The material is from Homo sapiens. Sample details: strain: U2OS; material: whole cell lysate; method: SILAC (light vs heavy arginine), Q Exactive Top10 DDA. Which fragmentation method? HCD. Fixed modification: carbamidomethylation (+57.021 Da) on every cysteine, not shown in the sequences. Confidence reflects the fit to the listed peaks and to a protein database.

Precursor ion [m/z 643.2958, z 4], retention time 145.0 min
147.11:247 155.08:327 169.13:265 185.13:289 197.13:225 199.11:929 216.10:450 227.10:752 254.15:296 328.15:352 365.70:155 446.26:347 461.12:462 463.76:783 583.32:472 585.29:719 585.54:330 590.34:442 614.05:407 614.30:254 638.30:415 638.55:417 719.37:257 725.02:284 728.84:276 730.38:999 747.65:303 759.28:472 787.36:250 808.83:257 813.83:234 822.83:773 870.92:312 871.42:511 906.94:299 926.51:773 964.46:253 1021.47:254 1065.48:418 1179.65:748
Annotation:
mz,ion
147.11,y1
446.26,y4
583.32,y5
730.38,y6
365.70,y6++
926.51,y8
463.76,y8++
1179.65,y11
590.34,y11++
870.92,y15++
1021.47,y18++
227.10,b2
328.15,b3
759.28,b7
822.83,b15++
813.83,b15-H2O++
199.11,a2
155.08,PG internal
169.13,VP-CO internal
185.13,AL internal
197.13,VP internal
216.10,TN internal
254.15,PGV internal
871.42,y15++ M+1
Peptide matches:
  PETNSDDACTYHPGVPVFHDALK [confident, 99%]
Monoisotopic mass: 2569.1544 Da
Mass error: -0.1 ppm
Taxon: Homo sapiens
Residues whose order the peaks leave open: P1-E2, N4-S5, C9-H12, P13-V15, P16-V17, D20-L22